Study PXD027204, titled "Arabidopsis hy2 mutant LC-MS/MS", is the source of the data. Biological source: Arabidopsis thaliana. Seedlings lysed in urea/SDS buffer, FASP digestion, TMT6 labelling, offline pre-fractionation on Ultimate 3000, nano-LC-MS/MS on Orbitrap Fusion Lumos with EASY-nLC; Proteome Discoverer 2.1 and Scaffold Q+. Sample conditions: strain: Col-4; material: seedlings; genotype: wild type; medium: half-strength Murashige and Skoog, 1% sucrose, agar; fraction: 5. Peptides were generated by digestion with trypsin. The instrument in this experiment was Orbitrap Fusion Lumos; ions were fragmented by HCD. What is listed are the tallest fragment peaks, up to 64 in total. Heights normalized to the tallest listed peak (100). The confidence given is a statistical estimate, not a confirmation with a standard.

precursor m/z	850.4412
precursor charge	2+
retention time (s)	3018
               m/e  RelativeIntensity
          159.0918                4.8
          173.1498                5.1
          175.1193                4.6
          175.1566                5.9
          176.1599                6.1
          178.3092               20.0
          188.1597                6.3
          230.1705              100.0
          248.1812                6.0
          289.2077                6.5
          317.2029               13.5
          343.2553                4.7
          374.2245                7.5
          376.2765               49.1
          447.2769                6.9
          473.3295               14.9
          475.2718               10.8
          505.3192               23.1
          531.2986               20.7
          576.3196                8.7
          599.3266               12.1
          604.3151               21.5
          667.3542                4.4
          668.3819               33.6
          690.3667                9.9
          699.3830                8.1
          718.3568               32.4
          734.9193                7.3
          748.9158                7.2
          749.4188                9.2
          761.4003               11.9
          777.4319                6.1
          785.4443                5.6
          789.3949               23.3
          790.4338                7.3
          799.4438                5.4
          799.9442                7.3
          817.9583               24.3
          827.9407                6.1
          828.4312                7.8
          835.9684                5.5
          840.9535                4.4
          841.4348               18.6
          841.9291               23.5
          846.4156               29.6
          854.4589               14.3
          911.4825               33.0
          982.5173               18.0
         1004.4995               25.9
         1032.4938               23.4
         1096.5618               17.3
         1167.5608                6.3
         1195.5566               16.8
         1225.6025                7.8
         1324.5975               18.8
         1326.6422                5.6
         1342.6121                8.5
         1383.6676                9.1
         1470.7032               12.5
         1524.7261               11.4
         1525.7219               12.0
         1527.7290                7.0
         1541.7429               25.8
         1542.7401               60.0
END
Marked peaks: {"y1 +K[+229.1629]": 376.2765, "y2 +E": 505.3192, "y3 +Y": 668.3819, "y4 +W": 854.4589, "y5 +G": 911.4825, "y6 +A": 982.5173, "y7 +N": 1096.5618, "y8 +E": 1225.6025, "y9 +T": 1326.6422, "y10 +G": 1383.6676, "b1 +[+229.1629]-S": 317.2029, "b2 +G": 374.2245, "b3 +T": 475.2718, "b4 +E": 604.3151, "b5 +N": 718.3568, "b6 +A": 789.3949, "b7 +G": 846.4156, "b8 +W": 1032.4938, "b9 +Y": 1195.5566, "b10 +E": 1324.5975, "a1": 289.2077, "a3": 447.2769, "a4": 576.3196, "a5": 690.3667, "a6": 761.4003, "a8": 1004.4995, "a9": 1167.5608, "precursor-H2O^2": 841.4348, "precursor-NH3^2": 841.9291, "imm. W": 159.0918, "cleaved tag": 230.1705}
Best match: [+229.1629]-SGTENAGWYEK[+229.1629] 0.99
Precursor error: +3.5 ppm | Bonds covered: 10 of 10 | Precursor neutral mass: 1698.868 Da